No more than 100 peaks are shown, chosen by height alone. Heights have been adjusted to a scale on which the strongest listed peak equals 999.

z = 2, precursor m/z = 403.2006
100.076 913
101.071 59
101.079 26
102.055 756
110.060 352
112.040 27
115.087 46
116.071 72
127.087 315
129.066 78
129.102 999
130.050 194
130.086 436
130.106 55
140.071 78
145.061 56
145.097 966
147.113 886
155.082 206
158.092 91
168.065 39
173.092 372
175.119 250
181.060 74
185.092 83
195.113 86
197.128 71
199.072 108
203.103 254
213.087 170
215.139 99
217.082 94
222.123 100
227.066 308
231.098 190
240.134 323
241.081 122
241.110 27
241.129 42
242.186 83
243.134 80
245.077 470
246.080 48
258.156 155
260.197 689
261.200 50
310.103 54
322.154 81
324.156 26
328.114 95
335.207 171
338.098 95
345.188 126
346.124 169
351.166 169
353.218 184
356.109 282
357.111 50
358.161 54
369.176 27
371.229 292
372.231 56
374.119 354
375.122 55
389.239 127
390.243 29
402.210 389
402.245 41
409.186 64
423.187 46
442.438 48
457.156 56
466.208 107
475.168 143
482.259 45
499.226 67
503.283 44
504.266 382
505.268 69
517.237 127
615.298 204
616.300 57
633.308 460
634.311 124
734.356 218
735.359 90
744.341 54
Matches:
#1 ATEDQ[Deamidated]LK - secure
Formula: C33H56N8O15; Monoisotopic mass: 804.3865 Da; Precursor mass error: +0.2 ppm; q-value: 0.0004; Protein: Albumin (Alb, P02770); Protein's organism: Rattus norvegicus; Measured neutral mass: 804.387 Da; Residues the ladder does not order: none
Fragment matches:
- 147.113: y1
- 260.197: y2
- 389.239: y3
- 504.266: y4
- 633.308: y5
- 734.356: y6
- 173.092: b2
- 129.102: y1-H2O
- 130.086: y1-NH3
- 242.186: y2-H2O
- 371.229: y3-H2O
- 615.298: y5-H2O
- 155.082: b2-H2O
- 145.097: a2
- 328.114: int TED-H2O
- 346.124: int TED
- 356.109: int EDQ[Deamidated]-H2O
- 358.161: int DQ[Deamidated]L
- 374.119: int EDQ[Deamidated]
- 475.168: int TEDQ[Deamidated]
- 102.055: imm(E)
- 130.106: y1-H2O 13C
- 261.200: y2 13C
- 357.111: int EDQ[Deamidated]-H2O 13C
- 372.231: y3-H2O 13C
- 375.122: int EDQ[Deamidated] 13C
- 390.243: y3 13C
- 505.268: y4 13C
- 616.300: y5-H2O 13C
- 634.311: y5 13C
- 735.359: y6 13C

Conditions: The sample material stems from Rattus norvegicus. Recorded for this sample: method: nanoLC-MS/MS, data-dependent acquisition, label-free. Digestion was done with trypsin.